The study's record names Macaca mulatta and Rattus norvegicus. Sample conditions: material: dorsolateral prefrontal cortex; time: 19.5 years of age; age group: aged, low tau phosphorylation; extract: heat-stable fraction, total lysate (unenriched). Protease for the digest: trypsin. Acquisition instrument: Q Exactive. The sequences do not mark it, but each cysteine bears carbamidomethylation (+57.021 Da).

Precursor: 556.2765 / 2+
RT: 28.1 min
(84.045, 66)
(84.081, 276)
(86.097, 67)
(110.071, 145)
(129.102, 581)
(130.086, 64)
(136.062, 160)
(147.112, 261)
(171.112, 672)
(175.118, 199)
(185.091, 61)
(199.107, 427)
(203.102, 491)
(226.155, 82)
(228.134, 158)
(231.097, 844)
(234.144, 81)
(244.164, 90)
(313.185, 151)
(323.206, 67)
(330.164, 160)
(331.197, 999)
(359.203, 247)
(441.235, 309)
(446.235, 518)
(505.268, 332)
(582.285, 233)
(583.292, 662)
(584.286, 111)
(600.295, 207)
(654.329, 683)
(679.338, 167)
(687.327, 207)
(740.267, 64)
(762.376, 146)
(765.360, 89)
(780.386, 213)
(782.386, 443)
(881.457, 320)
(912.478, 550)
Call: TEVQAHSPSR 0.99
Modifications: none
Chemical formula: C45H74N16O17
Calculated mass: 1110.5418 Da
Precursor mass error: -3.0 ppm
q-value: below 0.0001
Precursor neutral mass: 1110.538 Da
Interpreted peaks: 84.045 (imm(E-H2O)) | 110.071 (imm(H)) | 175.118 (y1) | 185.091 (int SP) | 203.102 (a2) | 228.134 (int VQ) | 231.097 (b2) | 330.164 (b3) | 359.203 (y3) | 441.235 (y8(2+)) | 446.235 (y4) | 583.292 (y5) | 654.329 (y6) | 765.360 (y7-NH3) | 782.386 (y7) | 881.457 (y8)
Likely co-fragmented peptide: TPPKSPGDPSK, 2+, precursor 555.79. Ions: 147.112 (y1) | 199.107 (b2) | 234.144 (y2) | 331.197 (y3) | 600.295 (y6) | 687.327 (y7) | 780.386 (b8) | 912.478 (y9)